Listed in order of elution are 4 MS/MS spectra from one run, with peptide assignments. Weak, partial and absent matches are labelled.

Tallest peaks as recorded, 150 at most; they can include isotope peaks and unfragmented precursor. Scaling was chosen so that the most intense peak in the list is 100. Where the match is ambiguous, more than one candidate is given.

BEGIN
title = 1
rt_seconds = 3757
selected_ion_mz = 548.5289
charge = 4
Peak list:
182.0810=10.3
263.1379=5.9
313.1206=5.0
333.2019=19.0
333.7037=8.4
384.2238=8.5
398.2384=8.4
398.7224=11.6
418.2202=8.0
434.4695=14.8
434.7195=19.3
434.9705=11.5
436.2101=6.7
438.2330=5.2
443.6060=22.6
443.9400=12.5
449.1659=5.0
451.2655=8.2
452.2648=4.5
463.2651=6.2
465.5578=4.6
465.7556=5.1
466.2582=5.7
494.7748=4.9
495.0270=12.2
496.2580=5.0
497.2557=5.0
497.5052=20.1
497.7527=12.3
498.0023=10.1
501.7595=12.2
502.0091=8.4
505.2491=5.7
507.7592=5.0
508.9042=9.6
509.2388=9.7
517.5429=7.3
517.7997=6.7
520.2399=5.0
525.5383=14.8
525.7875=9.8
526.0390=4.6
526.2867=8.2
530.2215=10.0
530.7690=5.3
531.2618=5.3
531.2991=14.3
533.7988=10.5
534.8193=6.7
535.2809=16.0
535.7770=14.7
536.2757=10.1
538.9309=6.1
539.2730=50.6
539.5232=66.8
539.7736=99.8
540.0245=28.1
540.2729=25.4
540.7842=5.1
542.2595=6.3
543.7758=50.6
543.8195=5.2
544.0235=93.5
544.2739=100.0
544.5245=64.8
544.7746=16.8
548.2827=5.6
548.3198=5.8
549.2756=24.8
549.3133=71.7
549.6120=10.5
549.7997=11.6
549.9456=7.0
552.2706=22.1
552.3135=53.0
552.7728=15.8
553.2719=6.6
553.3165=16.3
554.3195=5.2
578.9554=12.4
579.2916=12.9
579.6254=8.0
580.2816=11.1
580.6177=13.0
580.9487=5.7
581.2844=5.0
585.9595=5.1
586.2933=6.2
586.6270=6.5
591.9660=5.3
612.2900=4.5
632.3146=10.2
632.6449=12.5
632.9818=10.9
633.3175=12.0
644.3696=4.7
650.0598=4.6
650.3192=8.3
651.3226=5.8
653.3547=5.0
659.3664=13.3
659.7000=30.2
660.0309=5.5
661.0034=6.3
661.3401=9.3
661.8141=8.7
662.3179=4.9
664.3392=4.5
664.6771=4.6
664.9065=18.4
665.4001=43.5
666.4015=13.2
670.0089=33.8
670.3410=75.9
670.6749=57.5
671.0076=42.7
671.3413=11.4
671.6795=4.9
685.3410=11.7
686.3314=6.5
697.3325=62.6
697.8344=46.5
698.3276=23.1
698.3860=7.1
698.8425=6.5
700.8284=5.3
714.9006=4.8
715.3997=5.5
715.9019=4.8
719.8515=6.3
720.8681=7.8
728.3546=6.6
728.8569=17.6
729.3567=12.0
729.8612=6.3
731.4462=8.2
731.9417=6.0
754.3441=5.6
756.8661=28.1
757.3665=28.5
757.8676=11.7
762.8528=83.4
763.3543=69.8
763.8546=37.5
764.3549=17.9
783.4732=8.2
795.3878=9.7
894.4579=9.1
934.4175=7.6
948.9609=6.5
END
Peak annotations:
182.0810  y1
333.2019  y5^2
333.7037  y5^2+i
398.7224  y6^2
451.2655  y3
452.2648  y3+i
508.9042  b13^3
509.2388  b13^3+i
543.7758  prec-NH3^4
544.0235  prec-NH3^4+i
544.2739  prec-NH3^4+2i
544.5245  prec-NH3^4+3i
552.3135  y4
553.3165  y4+i
554.3195  y4+2i
580.2816  b15^3
580.6177  b15^3+i
580.9487  b15^3+2i
581.2844  b15^3+3i
632.3146  b16^3
632.6449  b16^3+i
632.9818  b16^3+2i
633.3175  b16^3+3i
661.8141  b11^2
662.3179  b11^2+i
665.4001  y5
666.4015  y5+i
670.0089  b17^3
670.3410  b17^3+i
670.6749  b17^3+2i
671.0076  b17^3+3i
697.3325  b12^2
697.8344  b12^2+i
754.3441  b13-NH3^2
762.8528  b13^2
763.3543  b13^2+i
763.8546  b13^2+2i
764.3549  b13^2+3i
Interpretation: NTKKISQDEYDAMITRLY picked at isotope +2
Confidence in the match: highly likely, 90%

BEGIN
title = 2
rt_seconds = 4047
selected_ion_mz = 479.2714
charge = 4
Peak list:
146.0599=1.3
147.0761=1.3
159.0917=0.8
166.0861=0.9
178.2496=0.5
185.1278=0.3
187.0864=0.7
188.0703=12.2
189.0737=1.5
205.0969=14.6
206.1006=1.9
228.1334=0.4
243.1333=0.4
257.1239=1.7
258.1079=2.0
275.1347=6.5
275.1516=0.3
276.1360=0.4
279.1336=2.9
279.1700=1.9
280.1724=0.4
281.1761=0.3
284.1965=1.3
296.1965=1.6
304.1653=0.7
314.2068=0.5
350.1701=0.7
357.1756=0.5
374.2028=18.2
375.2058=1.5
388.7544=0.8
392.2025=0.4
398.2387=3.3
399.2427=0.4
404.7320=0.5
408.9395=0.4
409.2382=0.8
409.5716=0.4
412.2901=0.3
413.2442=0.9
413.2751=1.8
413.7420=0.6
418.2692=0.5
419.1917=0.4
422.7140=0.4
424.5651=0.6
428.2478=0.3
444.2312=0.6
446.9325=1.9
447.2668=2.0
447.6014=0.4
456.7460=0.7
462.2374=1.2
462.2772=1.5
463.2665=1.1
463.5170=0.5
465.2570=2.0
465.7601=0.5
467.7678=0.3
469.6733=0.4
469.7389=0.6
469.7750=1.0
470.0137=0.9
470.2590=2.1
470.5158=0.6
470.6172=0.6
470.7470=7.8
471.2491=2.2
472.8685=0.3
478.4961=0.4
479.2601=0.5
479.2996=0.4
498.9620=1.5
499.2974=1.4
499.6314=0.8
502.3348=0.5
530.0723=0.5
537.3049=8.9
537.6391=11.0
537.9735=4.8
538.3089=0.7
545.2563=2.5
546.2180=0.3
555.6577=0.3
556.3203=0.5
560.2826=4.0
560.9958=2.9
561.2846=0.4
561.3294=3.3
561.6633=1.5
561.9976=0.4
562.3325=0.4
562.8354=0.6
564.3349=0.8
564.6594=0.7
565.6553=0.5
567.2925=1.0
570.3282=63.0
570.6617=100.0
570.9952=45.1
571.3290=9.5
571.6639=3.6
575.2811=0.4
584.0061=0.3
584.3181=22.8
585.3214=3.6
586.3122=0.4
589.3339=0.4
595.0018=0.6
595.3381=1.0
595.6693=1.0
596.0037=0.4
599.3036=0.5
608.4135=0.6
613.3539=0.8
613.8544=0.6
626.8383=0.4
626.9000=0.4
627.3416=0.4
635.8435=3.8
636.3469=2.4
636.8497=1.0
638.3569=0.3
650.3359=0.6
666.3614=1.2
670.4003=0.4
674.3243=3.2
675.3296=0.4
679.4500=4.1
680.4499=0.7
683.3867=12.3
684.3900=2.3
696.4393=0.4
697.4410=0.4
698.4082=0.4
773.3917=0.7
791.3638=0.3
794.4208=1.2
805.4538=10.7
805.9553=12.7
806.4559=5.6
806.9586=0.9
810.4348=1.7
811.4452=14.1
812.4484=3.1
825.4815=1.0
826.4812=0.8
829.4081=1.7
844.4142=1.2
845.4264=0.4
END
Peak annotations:
159.0917  immonium W
187.0864  y1-H2O
205.0969  y1
206.1006  y1+i
284.1965  int(ILG)
304.1653  y2
409.2382  b11^3
409.5716  b11^3+i
419.1917  y3
446.9325  b12^3
447.2668  b12^3+i
447.6014  b12^3+2i
498.9620  b14^3
499.2974  b14^3+i
499.6314  b14^3+2i
537.3049  b15^3
537.6391  b15^3+i
537.9735  b15^3+2i
538.3089  b15^3+3i
570.3282  b16^3
570.6617  b16^3+i
570.9952  b16^3+2i
571.3290  b16^3+3i
575.2811  y5
613.3539  b11^2
613.8544  b11^2+i
638.3569  prec^3
698.4082  b13^2
805.4538  b15^2
805.9553  b15^2+i
806.4559  b15^2+2i
806.9586  b15^2+3i
Interpretation: TTDKTRRGVPILGVDVW picked at isotope +1
Confidence in the match: about even, 60%

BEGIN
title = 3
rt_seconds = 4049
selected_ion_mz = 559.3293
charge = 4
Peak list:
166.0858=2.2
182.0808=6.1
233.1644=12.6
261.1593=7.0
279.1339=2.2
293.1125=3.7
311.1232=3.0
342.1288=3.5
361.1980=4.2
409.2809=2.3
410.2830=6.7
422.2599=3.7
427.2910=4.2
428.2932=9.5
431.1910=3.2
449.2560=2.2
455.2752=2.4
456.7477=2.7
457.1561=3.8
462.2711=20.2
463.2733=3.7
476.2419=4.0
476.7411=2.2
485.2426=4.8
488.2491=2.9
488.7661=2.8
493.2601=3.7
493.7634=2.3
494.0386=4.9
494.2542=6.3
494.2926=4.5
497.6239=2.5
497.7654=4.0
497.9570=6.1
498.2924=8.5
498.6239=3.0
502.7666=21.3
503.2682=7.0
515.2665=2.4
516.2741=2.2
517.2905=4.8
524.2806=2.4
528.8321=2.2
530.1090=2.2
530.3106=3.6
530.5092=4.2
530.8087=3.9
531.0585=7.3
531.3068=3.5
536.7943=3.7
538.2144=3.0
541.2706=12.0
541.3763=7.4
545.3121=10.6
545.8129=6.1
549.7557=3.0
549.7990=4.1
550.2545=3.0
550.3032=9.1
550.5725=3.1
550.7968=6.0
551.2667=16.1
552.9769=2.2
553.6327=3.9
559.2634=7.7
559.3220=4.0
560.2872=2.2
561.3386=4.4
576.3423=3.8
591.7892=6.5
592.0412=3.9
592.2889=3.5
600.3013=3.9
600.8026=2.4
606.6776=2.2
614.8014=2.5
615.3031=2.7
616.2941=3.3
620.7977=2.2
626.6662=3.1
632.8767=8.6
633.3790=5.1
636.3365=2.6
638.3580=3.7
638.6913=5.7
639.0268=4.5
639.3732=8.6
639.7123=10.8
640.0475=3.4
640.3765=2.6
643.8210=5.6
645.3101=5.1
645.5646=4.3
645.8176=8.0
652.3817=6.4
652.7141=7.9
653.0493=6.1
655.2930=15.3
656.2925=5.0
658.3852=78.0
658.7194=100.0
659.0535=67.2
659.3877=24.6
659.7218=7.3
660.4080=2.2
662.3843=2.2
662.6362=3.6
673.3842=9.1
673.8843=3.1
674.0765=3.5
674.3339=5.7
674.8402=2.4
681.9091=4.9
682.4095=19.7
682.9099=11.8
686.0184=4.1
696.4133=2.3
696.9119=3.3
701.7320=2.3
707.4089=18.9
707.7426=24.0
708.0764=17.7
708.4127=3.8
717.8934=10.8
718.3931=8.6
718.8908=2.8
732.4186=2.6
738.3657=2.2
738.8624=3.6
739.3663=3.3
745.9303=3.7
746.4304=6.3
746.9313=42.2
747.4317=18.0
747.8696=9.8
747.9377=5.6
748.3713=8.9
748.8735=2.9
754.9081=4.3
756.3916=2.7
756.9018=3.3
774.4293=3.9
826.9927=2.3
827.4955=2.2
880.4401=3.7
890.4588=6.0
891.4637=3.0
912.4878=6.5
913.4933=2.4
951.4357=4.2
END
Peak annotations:
166.0858  y1
233.1644  a2
261.1593  b2
422.2599  y12^3
462.2711  y4-H2O
463.2733  y4-H2O+i
494.0386  y19^4
494.2926  y19^4+i
497.6239  y14^3
497.9570  y14^3+i
498.2924  y14^3+2i
498.6239  y14^3+3i
530.8087  y20^4
531.0585  y20^4+i
531.3068  y20^4+2i
576.3423  y11^2
639.3732  y18^3
639.7123  y18^3+i
640.0475  y18^3+2i
640.3765  y18^3+3i
658.3852  y19^3
658.7194  y19^3+i
659.0535  y19^3+2i
659.3877  y19^3+3i
707.4089  y20^3
707.7426  y20^3+i
708.0764  y20^3+2i
708.4127  y20^3+3i
745.9303  y14^2
746.4304  y14^2+i
826.9927  b16^2
827.4955  b16^2+i
Interpretation: IFGPSKLPELGKSLGKTVKSF picked at isotope +1
Confidence in the match: about even, 55%

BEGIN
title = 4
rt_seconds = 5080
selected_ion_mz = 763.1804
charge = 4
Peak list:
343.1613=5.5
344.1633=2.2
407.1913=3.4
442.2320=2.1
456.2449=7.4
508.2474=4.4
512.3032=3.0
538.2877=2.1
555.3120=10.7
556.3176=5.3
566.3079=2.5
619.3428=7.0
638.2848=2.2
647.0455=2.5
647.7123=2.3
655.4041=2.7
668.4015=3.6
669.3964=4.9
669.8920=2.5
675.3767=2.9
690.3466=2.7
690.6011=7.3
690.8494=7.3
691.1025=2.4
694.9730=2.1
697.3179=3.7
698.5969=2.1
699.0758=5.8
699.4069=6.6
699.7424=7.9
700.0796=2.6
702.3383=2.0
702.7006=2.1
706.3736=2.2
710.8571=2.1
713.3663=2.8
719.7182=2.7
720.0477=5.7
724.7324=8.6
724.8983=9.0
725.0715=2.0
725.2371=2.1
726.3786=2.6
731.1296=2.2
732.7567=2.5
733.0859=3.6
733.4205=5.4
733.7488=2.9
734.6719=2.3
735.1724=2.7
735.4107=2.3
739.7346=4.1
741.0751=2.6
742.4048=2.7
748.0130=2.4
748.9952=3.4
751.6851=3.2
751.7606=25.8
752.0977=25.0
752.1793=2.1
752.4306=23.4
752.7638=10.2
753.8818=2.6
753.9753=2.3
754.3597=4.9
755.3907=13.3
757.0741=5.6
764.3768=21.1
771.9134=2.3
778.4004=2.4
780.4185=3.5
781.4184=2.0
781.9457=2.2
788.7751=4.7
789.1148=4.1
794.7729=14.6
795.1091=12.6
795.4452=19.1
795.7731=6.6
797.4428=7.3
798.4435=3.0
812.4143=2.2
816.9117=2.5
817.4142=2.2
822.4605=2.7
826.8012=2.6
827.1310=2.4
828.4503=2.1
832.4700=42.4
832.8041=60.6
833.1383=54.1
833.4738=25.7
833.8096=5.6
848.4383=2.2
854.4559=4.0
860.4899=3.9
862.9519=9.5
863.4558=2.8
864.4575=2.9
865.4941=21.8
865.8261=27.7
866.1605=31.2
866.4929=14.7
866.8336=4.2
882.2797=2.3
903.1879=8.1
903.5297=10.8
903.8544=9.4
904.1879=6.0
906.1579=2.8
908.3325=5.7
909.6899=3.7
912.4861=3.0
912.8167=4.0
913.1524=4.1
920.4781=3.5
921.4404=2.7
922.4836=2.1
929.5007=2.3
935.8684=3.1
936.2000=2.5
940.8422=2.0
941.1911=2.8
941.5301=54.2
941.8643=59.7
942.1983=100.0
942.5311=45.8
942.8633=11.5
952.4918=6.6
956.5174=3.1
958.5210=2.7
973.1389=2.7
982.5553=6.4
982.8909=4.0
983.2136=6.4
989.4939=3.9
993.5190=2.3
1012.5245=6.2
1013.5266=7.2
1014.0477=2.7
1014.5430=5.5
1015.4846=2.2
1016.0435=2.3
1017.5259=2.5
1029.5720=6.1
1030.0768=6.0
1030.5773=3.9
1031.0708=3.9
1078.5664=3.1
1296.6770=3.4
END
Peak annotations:
343.1613  b3
344.1633  b3+i
456.2449  b4
512.3032  y10^2
538.2877  b5-NH3
555.3120  b5
556.3176  b5+i
647.0455  y19^3
668.4015  b6
699.0758  y21^3
699.4069  y21^3+i
699.7424  y21^3+2i
700.0796  y21^3+3i
732.7567  y22^3
733.0859  y22^3+i
733.4205  y22^3+2i
733.7488  y22^3+3i
734.6719  y29^4
751.7606  y23^3
752.0977  y23^3+i
752.4306  y23^3+2i
752.7638  y23^3+3i
780.4185  b7-NH3
781.4184  b7-NH3+i
794.7729  y24^3
795.1091  y24^3+i
795.4452  y24^3+2i
795.7731  y24^3+3i
797.4428  b7
798.4435  b7+i
832.4700  y25^3
832.8041  y25^3+i
833.1383  y25^3+2i
833.4738  y25^3+3i
854.4559  b8
865.4941  y26^3
865.8261  y26^3+i
866.1605  y26^3+2i
866.4929  y26^3+3i
903.1879  y27^3
903.5297  y27^3+i
912.4861  b18-H2O^2
941.5301  y28^3
941.8643  y28^3+i
942.1983  y28^3+2i
942.5311  y28^3+3i
1012.5245  b10
1013.5266  b10+i
1014.0477  b20^2
1014.5430  b20^2+i
Interpretation: NIDLVIEGTGVFIDKVGAGKHIQAGASKVL
Confidence in the match: highly likely, 90%

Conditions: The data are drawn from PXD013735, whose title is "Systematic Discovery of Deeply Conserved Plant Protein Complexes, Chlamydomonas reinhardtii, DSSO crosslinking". Sampled organism(s): Chlamydomonas reinhardtii. Co-fractionation and crosslinking mass spectrometry to discover conserved protein complexes in Chlamydomonas reinhardtii. A native cell extract was separated by size exclusion chromatography. Each fraction was crosslinked with DSSO and digested with trypsin or chymotrypsin, and each digest was run twice. Conditions of this sample: run type: fraction series; strain: UTEX 90; material: whole-cell native extract; treatment: DSSO crosslinking (0.5 mM, 1 hour); extract: size exclusion chromatography fraction of native extract; fraction: SEC fraction 19. For digestion, chymotrypsin was used. For these measurements the instrument was Orbitrap Fusion Lumos and fragmentation was done by CID.